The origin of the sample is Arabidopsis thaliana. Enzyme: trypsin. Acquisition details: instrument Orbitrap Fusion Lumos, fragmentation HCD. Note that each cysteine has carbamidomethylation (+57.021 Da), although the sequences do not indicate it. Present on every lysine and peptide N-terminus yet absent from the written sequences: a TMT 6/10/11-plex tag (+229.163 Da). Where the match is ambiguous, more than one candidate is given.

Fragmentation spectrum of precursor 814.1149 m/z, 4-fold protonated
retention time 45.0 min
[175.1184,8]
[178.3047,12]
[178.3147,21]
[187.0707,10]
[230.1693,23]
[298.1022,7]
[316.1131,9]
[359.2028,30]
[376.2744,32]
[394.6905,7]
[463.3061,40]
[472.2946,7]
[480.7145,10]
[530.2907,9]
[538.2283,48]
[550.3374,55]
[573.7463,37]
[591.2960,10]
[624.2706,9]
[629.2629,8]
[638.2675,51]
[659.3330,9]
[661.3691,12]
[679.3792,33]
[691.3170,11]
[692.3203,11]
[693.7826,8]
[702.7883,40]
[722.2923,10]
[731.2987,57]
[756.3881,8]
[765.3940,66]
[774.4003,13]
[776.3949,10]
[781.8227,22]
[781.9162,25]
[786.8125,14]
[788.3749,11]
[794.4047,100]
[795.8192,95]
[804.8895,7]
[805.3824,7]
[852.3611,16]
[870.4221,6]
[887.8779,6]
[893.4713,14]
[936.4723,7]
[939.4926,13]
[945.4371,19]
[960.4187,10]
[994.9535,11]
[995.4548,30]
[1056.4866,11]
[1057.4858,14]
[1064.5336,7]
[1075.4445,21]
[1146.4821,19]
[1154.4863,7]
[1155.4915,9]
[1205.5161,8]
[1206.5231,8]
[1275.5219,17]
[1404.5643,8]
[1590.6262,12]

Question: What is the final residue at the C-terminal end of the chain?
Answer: That is lysine (K).

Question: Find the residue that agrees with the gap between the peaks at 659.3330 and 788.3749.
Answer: The match is glutamate (E): gap 129.0419, residue mass 129.0426.

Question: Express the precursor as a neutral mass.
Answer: Multiplying (m/z − 1.00728) by 4 gives a neutral mass of 3252.430 Da.

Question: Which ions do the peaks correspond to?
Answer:
- 376.2744: y1
- 463.3061: y2
- 550.3374: y3
- 679.3792: y4
- 794.4047: y5
- 893.4713: y6
- 1064.5336: y8
- 530.2907: b2
- 659.3330: b3
- 788.3749: b4
- 394.6905: b4(2+)
- 960.4187: b6
- 480.7145: b6(2+)
- 1075.4445: b7
- 538.2283: b7(2+)
- 1146.4821: b8
- 573.7463: b8(2+)
- 1275.5219: b9
- 638.2675: b9(2+)
- 1404.5643: b10
- 702.7883: b10(2+)
- 731.2987: b11(2+)
- 1590.6262: b12
- 795.8192: b12(2+)
- 852.3611: b13(2+)
- 887.8779: b14(2+)
- 661.3691: y4-18
- 776.3949: y5-18
- 629.2629: b9-18(2+)
- 693.7826: b10-18(2+)
- 722.2923: b11-18(2+)
- 786.8125: b12-18(2+)
- 187.0707: internal EG
- 298.1022: internal EEG-18
- 316.1131: internal EEG
- 230.1693: intact tag

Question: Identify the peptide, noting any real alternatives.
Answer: YHEEGDDAEEGEIAGGEGDGNVDESSK
Est. probability: 0.99

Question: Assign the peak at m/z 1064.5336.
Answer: m/z 1064.5336, ion y8, the last 8 residues (GNVDESSK), charge 1+.

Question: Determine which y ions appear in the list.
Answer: y1, y2, y3, y4, y5, y6 and y8.